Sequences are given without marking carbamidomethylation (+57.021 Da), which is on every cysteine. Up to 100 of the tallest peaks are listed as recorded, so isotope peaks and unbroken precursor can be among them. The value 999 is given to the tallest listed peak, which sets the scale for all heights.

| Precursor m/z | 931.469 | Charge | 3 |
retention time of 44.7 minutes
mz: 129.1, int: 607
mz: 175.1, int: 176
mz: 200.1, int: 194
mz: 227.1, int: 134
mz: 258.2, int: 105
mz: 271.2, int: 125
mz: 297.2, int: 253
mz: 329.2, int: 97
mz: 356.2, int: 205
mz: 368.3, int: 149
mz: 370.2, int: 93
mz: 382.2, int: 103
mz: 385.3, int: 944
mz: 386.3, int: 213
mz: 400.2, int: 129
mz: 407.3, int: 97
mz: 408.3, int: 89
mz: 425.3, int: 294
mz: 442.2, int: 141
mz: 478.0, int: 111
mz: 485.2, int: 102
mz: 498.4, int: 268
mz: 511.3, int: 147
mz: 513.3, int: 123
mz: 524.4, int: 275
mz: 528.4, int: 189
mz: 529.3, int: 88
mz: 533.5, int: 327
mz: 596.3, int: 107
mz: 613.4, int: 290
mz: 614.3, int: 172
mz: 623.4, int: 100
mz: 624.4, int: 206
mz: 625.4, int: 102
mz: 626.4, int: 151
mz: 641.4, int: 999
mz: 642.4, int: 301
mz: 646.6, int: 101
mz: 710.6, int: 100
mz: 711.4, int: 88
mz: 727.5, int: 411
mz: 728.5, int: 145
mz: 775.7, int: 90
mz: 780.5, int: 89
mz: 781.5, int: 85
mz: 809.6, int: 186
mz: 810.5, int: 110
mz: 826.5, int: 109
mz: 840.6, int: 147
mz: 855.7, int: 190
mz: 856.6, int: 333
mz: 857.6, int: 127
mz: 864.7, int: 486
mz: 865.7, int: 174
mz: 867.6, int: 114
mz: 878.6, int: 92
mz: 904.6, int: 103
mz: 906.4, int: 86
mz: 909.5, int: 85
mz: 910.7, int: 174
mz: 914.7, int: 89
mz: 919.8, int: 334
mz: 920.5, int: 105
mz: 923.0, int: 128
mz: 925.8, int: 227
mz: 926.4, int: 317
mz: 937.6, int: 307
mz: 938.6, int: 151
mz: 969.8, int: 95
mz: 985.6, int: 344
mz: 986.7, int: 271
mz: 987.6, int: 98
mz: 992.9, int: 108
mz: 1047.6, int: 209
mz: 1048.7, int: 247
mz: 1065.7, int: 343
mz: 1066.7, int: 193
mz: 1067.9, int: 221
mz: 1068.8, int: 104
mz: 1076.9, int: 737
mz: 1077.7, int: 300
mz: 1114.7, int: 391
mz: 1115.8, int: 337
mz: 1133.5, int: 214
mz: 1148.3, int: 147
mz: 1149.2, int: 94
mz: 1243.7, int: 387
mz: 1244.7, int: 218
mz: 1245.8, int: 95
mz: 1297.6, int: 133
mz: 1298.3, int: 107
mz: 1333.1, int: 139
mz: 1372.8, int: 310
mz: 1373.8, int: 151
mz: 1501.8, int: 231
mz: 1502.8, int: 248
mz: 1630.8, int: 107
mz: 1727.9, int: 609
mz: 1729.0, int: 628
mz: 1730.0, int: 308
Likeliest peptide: KAAQEIPAKQPEEEEEEETQIPLR
Estimated probability: 0.99
Other contenders: none close
Molecular formula: C119H194N32O45; Theoretical neutral mass: 2791.3876 Da; Bond coverage: 18 of 23; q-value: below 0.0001; Neutral mass: 2791.385 Da
Fragment ions: y1 +R (175.1), y3 +PL (385.3), y4 +I (498.4), y5 +Q (626.4), y6 +T (727.5), y7 +E (856.6), y8 +E (985.6), y9 +E (1114.7), y10 +E (1243.7), y11 +E (1372.8), y12 +E (1501.8), y13 +E (1630.8), y14 +P (1727.9), y14^2+ (864.7), y16^2+ +KQ (992.9), y18^2+ +PA (1076.9), y19^2+ +I (1133.5), b3 +KAA (271.2), b5 +QE (528.4), b6 +I (641.4), b8 +PA (809.6), b9 +K (937.6), b10 +Q (1065.7), b10^2+ (533.5), b14^2+ (775.7), b16^2+ +EE (904.6), b20^2+ (1148.3), y14-H2O^2+ (855.7), b5-NH3 (511.3), b6-H2O (623.4), b6-NH3 (624.4), b10-H2O (1047.6), b2 or b4^2+ (200.1), b12^2+ or b17^3+ (646.6), prec-H2O^3+ (925.8), y3 isotope (386.3), b5 isotope (529.3), b6-NH3 isotope (625.4), b6 isotope (642.4), y6 isotope (728.5), b8 isotope (810.5), y7 isotope (857.6), b9 isotope (938.6), y8 isotope (986.7), b10 isotope (1066.7), y9 isotope (1115.8), y10 isotope (1244.7), y11 isotope (1373.8), y12 isotope (1502.8), y14 isotope (1729.0)

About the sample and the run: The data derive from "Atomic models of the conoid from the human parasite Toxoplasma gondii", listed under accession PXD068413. Material from Toxoplasma gondii was analysed. Isolated conoid preparation run on 12% Bis-Tris SDS-PAGE, lanes cut into three sections and pooled, in-gel trypsin digestion; 2 h gradient on C18 CSH nanocolumn, Orbitrap Eclipse OT-IT-HCD. The digest was prepared with trypsin. Data acquired on Orbitrap Eclipse. Fragment tolerance: 0.5 m/z.